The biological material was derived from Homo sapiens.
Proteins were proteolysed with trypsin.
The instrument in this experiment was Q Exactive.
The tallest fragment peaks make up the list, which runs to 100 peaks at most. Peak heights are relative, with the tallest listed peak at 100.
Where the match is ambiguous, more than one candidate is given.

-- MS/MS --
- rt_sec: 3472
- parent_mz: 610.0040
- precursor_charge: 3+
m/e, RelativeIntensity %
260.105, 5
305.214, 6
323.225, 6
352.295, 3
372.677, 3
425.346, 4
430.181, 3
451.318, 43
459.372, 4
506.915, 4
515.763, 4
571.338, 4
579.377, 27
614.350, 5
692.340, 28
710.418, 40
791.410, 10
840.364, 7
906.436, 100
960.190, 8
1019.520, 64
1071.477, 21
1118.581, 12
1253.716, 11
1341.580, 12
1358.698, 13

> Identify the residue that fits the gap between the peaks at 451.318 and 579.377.
The separation is 128.059, consistent with glutamine (Q) at residue mass 128.059.

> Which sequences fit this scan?
[TMTpro]-EEEVDLVMQK[TMTpro] [confident]

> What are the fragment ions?
451.32 y1, 579.38 y2, 710.42 y3, 692.34 b3, 791.41 b4, 906.44 b5, 1019.52 b6, 1118.58 b7, 260.11 internal MQ, 305.21 intact tag

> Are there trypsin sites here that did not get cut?
None present.

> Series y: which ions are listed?
y1, y2 and y3.

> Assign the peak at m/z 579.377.
Peak at m/z 579.377, assigned y2: the last 2 residues (QK), charge 1+.